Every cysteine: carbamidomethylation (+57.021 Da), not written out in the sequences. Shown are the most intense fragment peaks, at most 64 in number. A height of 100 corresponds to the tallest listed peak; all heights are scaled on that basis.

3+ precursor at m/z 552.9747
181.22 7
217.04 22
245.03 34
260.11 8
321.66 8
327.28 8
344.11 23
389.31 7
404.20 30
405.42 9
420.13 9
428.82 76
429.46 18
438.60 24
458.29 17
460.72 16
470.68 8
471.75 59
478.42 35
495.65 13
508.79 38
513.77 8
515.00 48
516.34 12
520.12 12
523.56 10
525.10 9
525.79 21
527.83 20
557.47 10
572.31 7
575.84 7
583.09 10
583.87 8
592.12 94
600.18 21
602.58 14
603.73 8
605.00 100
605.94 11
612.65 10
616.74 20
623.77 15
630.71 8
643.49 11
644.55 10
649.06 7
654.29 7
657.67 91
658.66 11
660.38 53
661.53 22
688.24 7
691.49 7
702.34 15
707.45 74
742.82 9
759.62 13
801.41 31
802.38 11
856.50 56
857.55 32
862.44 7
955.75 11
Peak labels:
404.20 y3+
660.38 y5+
856.50 y7+
428.82 y7++
478.42 y8++
527.83 y9++
592.12 y10++
657.67 y11++
471.75 y12+++
515.00 y13+++
245.03 b2+
344.11 b3+
702.34 b6+
801.41 b7+
691.49 b12++
217.04 a2+
661.53 y5+ M+1
802.38 b7+ M+1
857.55 y7+ M+1
Best candidate: DEVMKVVPVQKQTR
Confidence: 0.99
PTMs: none
Calculated mass: 1655.9029 Da
Error: -0.4 ppm
Bond coverage: 10 of 13
Protein's organism: Schizosaccharomyces pombe
Measured neutral mass: 1655.902 Da
Residues whose order the peaks leave open: P8-V9, Q10-K11, T13-R14

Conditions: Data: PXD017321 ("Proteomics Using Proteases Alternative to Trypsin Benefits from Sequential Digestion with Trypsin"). The analysed material came from Schizosaccharomyces pombe OY26. The study compares proteases alternative to trypsin (elastase, AspN, GluC, chymotrypsin, proteinase K), alone or in sequential digestion with trypsin, for protein identification and sequence coverage in fission yeast whole cell lysates. The runs deposited here are replicate digests of one lysate with AspN or GluC. Sample details: strain: oy26; material: whole cell lysate; extract: in-gel digest with AspN. Protease for the digest: Asp-N. MS2 spectra: CID, acquired on LTQ Orbitrap Elite. MS2 resolution: low (0.5 m/z tolerance).